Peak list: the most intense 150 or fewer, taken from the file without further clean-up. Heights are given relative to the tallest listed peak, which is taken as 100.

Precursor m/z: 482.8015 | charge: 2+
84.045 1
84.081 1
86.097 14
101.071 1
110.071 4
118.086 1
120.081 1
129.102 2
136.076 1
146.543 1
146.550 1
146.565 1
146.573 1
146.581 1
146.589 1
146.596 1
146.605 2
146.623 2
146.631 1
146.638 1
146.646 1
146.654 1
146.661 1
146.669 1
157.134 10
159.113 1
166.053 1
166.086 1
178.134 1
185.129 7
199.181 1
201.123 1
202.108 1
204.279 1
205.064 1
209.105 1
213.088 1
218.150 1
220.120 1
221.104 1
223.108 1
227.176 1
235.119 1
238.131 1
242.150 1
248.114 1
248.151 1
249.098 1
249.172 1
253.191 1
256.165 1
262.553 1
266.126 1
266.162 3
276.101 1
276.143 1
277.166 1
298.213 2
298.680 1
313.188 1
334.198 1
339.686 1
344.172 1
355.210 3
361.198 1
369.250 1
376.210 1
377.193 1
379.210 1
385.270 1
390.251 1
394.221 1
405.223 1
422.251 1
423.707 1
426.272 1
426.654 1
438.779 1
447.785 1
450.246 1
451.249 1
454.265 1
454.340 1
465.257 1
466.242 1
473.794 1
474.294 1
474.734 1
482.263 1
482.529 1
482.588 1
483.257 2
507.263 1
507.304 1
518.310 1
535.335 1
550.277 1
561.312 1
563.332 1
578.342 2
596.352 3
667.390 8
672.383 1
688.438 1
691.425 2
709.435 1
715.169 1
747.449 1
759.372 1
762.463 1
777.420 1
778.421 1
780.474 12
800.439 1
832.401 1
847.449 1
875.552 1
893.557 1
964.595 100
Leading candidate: ALLALQHKA, probability 99%
Monoisotopic mass: 963.5866 Da
Bonds covered: 7 of 8
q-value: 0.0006
From protein: Pericentriolar material 1 protein (PCM1, Q15154)
Location: 302-310
Species: Homo sapiens
Assigned peaks:
| m/z | ion |
|---|---|
| 84.045 | Imm-Q-NH3 |
| 84.081 | Imm-K-NH3 |
| 86.097 | Imm-L/I |
| 101.071 | Imm-Q |
| 110.071 | Imm-H |
| 157.134 | a2 |
| 185.129 | b2 |
| 201.123 | y2-NH3 |
| 218.150 | y2 |
| 298.213 | b3 |
| 298.680 | y5^2 |
| 313.188 | internal-ALQ |
| 334.198 | y6^2 |
| 355.210 | y3 |
| 369.250 | b4 |
| 379.210 | internal-LQH |
| 394.221 | internal-QHK |
| 426.272 | internal-LALQ |
| 450.246 | internal-ALQH |
| 451.249 | internal-ALQH+i |
| 465.257 | y4-H2O |
| 466.242 | y4-NH3 |
| 473.794 | precursor-H2O^2 |
| 507.304 | internal-LQHK |
| 596.352 | y5 |
| 667.390 | y6 |
| 747.449 | b7 |
| 780.474 | y7 |
| 875.552 | b8 |
| 893.557 | y8 |
| 964.595 | precursor |

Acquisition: Sampled organism(s): Homo sapiens. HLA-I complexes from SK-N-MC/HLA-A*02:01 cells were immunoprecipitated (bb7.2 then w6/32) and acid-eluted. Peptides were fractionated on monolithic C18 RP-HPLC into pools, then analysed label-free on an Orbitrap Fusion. Sample details: run type: fraction series; strain: SK-N-MC expressing HLA-A*02:01; material: cells; health: Ewing sarcoma; treatment: untreated; extract: HLA class I peptides (bb7.2 immunoprecipitation); fraction: 7. Sample preparation did not include digestion with a protease. These spectra were measured on Orbitrap Fusion.